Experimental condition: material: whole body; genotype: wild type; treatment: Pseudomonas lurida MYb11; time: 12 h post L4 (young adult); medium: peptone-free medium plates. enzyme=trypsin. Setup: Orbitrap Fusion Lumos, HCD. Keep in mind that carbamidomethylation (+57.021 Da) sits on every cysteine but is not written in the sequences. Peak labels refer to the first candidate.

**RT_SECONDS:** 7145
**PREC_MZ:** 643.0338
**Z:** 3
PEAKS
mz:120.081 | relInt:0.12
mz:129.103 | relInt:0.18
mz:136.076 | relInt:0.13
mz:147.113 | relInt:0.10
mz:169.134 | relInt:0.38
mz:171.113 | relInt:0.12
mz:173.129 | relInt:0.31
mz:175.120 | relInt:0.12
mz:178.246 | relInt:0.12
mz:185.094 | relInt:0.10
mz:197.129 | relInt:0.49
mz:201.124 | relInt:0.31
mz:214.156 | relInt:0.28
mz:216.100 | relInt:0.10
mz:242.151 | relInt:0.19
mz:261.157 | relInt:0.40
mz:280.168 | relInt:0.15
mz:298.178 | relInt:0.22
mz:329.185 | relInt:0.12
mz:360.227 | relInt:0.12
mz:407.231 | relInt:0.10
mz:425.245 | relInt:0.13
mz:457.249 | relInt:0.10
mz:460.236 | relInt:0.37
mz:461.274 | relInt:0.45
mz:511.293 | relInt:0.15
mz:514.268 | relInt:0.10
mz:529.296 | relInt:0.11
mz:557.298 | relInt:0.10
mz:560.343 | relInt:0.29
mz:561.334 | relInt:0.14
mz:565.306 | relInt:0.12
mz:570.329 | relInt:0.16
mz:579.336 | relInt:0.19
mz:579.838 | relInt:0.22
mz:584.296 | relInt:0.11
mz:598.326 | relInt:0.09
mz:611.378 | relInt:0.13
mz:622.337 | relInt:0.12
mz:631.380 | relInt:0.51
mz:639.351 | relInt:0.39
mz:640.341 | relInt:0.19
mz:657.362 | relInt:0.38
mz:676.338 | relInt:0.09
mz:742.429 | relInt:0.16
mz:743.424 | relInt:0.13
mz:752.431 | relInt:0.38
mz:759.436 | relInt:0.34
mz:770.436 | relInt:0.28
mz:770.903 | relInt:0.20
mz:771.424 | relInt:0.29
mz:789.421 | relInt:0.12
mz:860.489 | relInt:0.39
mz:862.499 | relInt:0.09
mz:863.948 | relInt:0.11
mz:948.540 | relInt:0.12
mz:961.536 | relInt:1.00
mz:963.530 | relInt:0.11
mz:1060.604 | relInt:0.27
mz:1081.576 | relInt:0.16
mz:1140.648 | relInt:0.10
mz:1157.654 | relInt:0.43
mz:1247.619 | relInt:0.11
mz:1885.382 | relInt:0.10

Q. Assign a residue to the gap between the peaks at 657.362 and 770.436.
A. Observed 113.074, residue mass 113.084, matched to leucine or isoleucine (L/I).

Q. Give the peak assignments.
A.
y1	147.113
y2	261.157
y3	360.227
y4	461.274
y5	560.343
y6	631.380
y7	759.436
y8	860.489
y9	961.536
y10	1060.604
y11	1157.654
y11 2+	579.336
y15 2+	743.424
b2	242.151
b3	329.185
b5	529.296
b7	657.362
b8	770.436
y1-H2O	129.103
y11-NH3	1140.648
y11-H2O 2+	570.329
b4-NH3	425.245
b5-H2O	511.293
b7-H2O	639.351
b7-NH3	640.341
b8-H2O	752.431
b10-H2O	948.540
a2	214.156
internal-PV-CO	169.134
internal-GL	171.113
internal-IS-CO	173.129
internal-PV	197.129
internal-IS	201.124
internal-SAG	216.100
internal-PVT-H2O	280.168
internal-PVT	298.178
internal-PVTTQA	598.326
y11 2+ 13C	579.838

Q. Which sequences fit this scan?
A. QISLSAGLPVTTQAVTVNK [high, 99%]

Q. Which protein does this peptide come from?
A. Acetyl-CoA C-acetyltransferase (CELE_T02G5.7, Q22101), residues 70 to 88.

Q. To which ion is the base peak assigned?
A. The signal at m/z 961.536 corresponds to y9, namely the last 9 residues (TTQAVTVNK), charge 1+.